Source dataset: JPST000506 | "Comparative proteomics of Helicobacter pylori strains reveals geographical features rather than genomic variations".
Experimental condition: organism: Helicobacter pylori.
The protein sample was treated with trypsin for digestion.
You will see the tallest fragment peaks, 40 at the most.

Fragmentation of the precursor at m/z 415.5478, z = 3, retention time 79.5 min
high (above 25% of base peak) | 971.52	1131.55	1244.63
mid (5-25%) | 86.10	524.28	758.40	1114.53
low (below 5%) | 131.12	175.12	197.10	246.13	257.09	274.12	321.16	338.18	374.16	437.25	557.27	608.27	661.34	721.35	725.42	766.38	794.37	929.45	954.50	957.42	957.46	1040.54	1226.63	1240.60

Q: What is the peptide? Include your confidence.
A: {"IC[Carbamidomethyl]GRPHSVYR": "very strong"}

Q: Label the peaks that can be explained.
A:
1131.55	y9
1244.63	prec
971.52	y8
758.40	y6
86.10	a1
524.28	y4
1114.53	y9-17
274.12	b2
374.16	internal-C[Carbamidomethyl]GR
175.12	y1
437.25	y3
661.34	y5
338.18	y2
557.27	y9-18^2
321.16	y2-17
954.50	y8-17
246.13	a2
721.35	b6

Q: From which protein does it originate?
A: Small ribosomal subunit protein uS14 (rpsZ, P56021, Helicobacter pylori), residues 26 to 35.